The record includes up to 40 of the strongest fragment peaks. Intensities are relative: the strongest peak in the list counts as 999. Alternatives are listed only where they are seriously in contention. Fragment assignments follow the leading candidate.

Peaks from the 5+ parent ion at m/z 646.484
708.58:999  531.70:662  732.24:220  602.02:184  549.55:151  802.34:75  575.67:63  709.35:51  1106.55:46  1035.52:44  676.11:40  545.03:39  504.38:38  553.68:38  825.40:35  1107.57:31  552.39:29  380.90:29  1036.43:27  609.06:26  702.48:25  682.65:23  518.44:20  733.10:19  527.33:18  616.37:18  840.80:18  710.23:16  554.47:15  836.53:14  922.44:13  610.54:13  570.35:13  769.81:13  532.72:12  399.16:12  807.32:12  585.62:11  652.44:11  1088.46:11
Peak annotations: 708.58 (y17+++), 732.24 (y18+++), 802.34 (y20+++), 1106.55 (b10), 1035.52 (b9), 676.11 (y16+++), 825.40 (b7), 1107.57 (b10 M+1), 380.90 (y6++), 1036.43 (b9 M+1)
Ranking:
#1 FGSWMTDPLAPEGDNRVWYMDGYHNNR: high
Elemental formula: C143H198N40O43S2
Bond coverage: 5 of 26
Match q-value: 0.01
Observed mass: 3227.384 Da

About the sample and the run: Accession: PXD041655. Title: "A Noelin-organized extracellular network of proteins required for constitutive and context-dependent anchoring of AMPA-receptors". Species in the dataset: Mus musculus and Rattus norvegicus. Recorded for this sample: method: Orbitrap Elite, nanoLC-MS/MS, CID top-10, positive; genotype: wild type; treatment: affinity purification with anti-His-tag antibody. Proteolysis: trypsin. How were the ions fragmented? By CID. Fragment m/z values are accurate only to about 0.5.